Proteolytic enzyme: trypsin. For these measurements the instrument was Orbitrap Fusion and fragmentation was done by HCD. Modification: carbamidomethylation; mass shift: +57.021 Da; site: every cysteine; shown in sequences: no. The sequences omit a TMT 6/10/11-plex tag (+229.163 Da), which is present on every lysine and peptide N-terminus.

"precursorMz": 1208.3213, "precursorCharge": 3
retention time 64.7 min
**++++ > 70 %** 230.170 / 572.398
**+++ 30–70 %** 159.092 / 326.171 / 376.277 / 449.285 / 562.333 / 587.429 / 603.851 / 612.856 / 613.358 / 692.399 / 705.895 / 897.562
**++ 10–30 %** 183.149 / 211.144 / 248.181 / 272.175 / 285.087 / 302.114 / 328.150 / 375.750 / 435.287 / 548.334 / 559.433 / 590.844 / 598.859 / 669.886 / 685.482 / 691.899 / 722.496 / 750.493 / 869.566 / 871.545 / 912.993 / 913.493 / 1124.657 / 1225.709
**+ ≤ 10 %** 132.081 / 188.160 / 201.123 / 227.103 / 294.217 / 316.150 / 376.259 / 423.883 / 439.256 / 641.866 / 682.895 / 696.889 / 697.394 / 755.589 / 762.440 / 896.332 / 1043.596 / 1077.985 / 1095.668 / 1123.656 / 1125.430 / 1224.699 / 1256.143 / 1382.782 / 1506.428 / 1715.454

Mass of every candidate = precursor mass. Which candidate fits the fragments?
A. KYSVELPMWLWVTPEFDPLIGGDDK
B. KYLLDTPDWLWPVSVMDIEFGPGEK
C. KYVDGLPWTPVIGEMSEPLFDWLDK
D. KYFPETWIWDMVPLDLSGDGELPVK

D, sequence KYFPETWIWDMVPLDLSGDGELPVK. Matches (b and y ions) = 6 for A, 7 for B, 5 for C and 18 for D.

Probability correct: 0.99
Fragment annotation: 376.277: y1, 572.398: y3, 685.482: y4, 871.545: y6, 1043.596: y8, 587.429: b1, 294.217: b1++, 750.493: b2, 375.750: b2++, 897.562: b3, 449.285: b3++, 1123.656: b5, 562.333: b5++, 1224.699: b6, 612.856: b6++, 705.895: b7++, 762.440: b8++, 912.993: b10++, 1225.709: y10-H2O, 613.358: y10-H2O++, 603.851: b6-H2O++, 696.889: b7-H2O++, 559.433: a1, 722.496: a2, 869.566: a3, 1095.668: a5, 183.149: PL-CO internal, 201.123: LS internal, 211.144: PL internal, 227.103: PE internal, 302.114: WD internal, 316.150: DLS internal, 326.171: PLD internal, 328.150: PET internal, 439.256: PLDL internal, 159.092: imm W, 230.170: cleaved tag, 697.394: b7-H2O++ isotope, 913.493: b10++ isotope